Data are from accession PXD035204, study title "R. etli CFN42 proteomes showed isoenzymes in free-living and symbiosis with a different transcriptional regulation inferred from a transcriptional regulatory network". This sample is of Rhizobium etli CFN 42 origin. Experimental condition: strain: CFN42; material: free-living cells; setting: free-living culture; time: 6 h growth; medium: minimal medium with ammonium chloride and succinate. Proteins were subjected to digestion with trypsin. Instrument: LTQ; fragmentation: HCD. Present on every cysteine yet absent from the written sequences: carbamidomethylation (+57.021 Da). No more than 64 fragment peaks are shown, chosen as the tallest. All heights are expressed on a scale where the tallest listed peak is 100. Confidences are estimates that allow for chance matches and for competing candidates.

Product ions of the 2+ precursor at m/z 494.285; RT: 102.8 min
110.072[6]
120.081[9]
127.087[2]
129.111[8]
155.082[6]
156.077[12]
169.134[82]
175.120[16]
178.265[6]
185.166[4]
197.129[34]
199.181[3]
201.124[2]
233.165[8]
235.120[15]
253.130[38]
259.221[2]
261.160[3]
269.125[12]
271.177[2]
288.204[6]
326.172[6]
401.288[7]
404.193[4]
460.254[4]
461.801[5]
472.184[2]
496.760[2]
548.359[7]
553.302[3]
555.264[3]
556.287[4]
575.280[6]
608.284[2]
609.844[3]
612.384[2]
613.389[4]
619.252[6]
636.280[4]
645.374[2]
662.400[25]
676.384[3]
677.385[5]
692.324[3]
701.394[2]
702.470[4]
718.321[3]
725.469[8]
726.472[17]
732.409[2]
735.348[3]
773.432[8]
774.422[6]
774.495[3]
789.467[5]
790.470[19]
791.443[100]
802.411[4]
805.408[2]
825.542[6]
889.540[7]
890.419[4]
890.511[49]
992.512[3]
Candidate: PVENFILR (confident)
Calculated mass: 986.5549 Da; Explained intensity: 57%; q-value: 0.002; Species: Rhizobium etli; Observed mass: 986.555 Da
Peak assignments: imm. F 120.081 | a2 169.134 | y1 175.120 | b2 197.129 | int. FI-CO 233.165 | int. FI 261.160 | y2-NH3 271.177 | y2 288.204 | b3 326.172 | y3 401.288 | y4 548.359 | y5-NH3 645.374 | y5 662.400 | y6-H2O 773.432 | y6-NH3 774.422 | y6 791.443 | y7 890.511